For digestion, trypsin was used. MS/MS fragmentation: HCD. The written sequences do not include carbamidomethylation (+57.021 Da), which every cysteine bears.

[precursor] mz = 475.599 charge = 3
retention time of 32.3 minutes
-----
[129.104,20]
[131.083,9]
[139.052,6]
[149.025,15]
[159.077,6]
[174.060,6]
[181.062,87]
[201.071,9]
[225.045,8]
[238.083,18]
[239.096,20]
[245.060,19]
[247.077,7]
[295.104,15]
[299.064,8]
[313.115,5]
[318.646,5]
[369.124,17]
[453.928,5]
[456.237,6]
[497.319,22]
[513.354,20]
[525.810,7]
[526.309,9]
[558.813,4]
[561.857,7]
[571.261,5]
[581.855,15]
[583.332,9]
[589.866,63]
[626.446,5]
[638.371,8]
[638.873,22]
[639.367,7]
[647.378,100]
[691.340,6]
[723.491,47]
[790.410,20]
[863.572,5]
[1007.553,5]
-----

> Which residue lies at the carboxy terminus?
Lysine, i.e. K.

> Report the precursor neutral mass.
In daltons, 1423.775, from (m/z − 1.00728) × 3.

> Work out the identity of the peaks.
y1-H2O at 129.104 | b2 at 247.077 | int. GQNR at 456.237 | y8++ at 497.319 | y4 at 513.354 | y10++ at 589.866 | y5 at 626.446 | y11-NH3++ at 638.873 | y11++ at 647.378 | y6 at 723.491

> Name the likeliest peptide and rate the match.
MN[Deamidated]GQNRPLIRPK (near certain, 99%)

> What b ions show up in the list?
b2.

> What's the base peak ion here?
What appears at m/z 647.378 is y11++, namely the last 11 residues (NGQNRPLIRPK), charge 2+.